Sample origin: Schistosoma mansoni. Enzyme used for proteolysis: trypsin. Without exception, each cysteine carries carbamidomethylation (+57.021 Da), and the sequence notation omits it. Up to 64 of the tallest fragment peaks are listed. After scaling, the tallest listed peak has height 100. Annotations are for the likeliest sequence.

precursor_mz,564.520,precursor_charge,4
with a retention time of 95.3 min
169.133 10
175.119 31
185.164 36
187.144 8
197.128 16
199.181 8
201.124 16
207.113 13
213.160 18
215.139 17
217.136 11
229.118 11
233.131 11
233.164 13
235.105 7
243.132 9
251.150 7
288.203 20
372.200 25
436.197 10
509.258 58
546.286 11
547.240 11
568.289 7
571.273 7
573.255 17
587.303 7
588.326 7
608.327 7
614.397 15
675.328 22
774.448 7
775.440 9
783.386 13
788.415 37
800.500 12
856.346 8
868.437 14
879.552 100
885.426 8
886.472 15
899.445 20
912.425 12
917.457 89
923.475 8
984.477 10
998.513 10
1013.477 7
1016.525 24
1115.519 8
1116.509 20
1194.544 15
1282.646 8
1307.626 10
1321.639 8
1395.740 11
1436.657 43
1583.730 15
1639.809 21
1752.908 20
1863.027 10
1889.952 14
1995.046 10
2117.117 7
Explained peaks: {"175.119": "y1", "436.197": "y3", "573.255": "y4", "1194.544": "b10", "1307.626": "b11", "1436.657": "b12", "1583.730": "b13", "372.200": "y3-CH4SO", "509.258": "y4-CH4SO", "608.327": "y5-CH4SO", "1395.740": "y11-CH4SO", "1639.809": "y13-CH4SO", "1752.908": "y14-CH4SO", "1889.952": "y15-CH4SO"}
Top hit: N(deam)GEHLDEIREIEFVHNM(ox)R, probability 40%